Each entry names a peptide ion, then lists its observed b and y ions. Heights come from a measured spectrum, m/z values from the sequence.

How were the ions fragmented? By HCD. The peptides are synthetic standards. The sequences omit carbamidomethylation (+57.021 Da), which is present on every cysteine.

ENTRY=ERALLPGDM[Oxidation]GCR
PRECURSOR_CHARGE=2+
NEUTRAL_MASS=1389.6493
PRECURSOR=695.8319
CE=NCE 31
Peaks
175.119:26.25 y1
286.151:16.17 b2
357.188:6.05 b3
470.272:12.74 b4
539.206:48.80 y4
583.356:45.95 b5
631.311:86.96 y11(2+)
808.308:36.16 y7
852.457:100.00 b8
921.392:7.26 y8
1216.545:5.78 b11

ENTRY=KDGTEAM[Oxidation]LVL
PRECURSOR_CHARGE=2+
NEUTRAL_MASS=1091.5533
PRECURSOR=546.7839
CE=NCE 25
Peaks
132.102:20.47 y1
231.170:23.66 y2
244.129:0.70 b2
344.254:1.04 y3
375.160:43.12 b7(2+)
402.198:2.38 b4
431.702:50.29 b8(2+)
481.237:23.68 b9(2+)
491.290:0.83 y4
531.241:1.91 b5
602.278:4.70 b6
749.313:52.25 b7
862.398:100.00 b8
961.466:33.50 b9

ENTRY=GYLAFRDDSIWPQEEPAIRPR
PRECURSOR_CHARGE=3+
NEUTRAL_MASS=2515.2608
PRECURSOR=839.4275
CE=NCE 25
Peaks
175.119:8.36 y1
272.172:14.17 y2
334.176:7.30 b3
355.227:100.00 y6(2+)
419.748:51.56 y7(2+)
596.825:99.80 y10(2+)
662.820:14.60 b11(2+)
689.865:29.61 y11(2+)
709.447:26.29 y6
789.923:80.37 y13(2+)
823.410:11.17 b7
847.436:30.71 y14(2+)
904.950:9.77 y15(2+)
938.437:29.03 b8
1123.055:10.36 b19(2+)
1138.553:40.77 b10
1192.643:18.05 y10
1324.632:55.62 b11
1807.829:13.37 b15

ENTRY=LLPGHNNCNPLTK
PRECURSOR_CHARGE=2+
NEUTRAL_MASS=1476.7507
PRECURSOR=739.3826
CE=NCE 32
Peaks
147.113:3.08 y1
227.175:3.72 b2
248.160:11.05 y2
458.297:6.99 y4
510.738:1.84 b9(2+)
518.309:0.75 b5
549.261:17.80 y9(2+)
572.340:1.55 y5
577.772:6.11 y10(2+)
626.299:100.00 y11(2+)
682.841:4.65 y12(2+)
732.371:1.24 y6
846.414:3.94 y7
960.457:7.81 y8
1020.468:2.57 b9
1097.516:1.84 y9
1117.521:0.80 b10
1154.537:3.11 y10
1230.605:1.15 b11
1251.590:13.67 y11

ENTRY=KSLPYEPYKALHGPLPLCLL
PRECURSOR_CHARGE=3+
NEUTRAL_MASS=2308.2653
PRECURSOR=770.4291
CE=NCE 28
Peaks
132.102:12.55 y1
245.186:51.32 y2
329.218:14.10 b3
359.692:5.99 b6(2+)
405.217:17.46 y3
589.334:4.80 b5
615.353:24.76 y5
714.388:15.53 b12(2+)
718.377:19.57 b6
742.898:7.39 b13(2+)
791.425:4.28 b14(2+)
847.967:96.88 b15(2+)
882.512:8.15 y8
896.493:7.88 b16(2+)
953.035:100.00 b17(2+)
991.034:10.99 y17(2+)
1019.571:11.60 y9
1033.051:86.04 b18(2+)
1089.593:16.58 b19(2+)
1091.093:5.59 y19(2+)

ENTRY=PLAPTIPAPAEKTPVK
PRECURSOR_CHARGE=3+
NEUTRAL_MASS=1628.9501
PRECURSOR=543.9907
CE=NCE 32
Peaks
147.113:16.72 y1
211.144:46.19 b2
282.181:44.58 b3
343.234:11.91 y3
379.234:3.19 b4
386.732:2.81 y7(2+)
435.258:100.00 y8(2+)
444.282:8.67 y4
470.777:5.59 y9(2+)
480.282:27.98 b5
519.303:31.32 y10(2+)
572.377:5.78 y5
575.845:4.36 y11(2+)
593.366:49.02 b6
674.895:15.70 y13(2+)
701.419:11.60 y6
710.414:7.96 y14(2+)
761.456:6.94 b8
772.456:14.45 y7
869.509:62.01 y8
940.546:9.39 y9
1037.599:65.72 y10
1150.683:2.10 y11

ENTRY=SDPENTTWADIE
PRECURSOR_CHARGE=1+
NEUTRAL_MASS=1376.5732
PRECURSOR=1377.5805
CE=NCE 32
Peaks
300.119:38.06 b3
429.162:33.84 b4
543.205:54.59 b5
633.288:35.79 y5
644.252:100.00 b6
745.300:85.60 b7
931.379:56.10 b8

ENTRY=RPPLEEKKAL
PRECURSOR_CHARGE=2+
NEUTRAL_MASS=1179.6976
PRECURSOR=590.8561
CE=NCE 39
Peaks
132.102:9.61 y1
203.139:13.48 y2
254.161:12.83 b2
331.234:18.01 y3
464.298:5.27 b4
489.790:28.59 b8(2+)
525.309:53.17 b9(2+)
593.341:31.15 b5
722.383:61.33 b6
850.478:100.00 b7
978.573:9.12 b8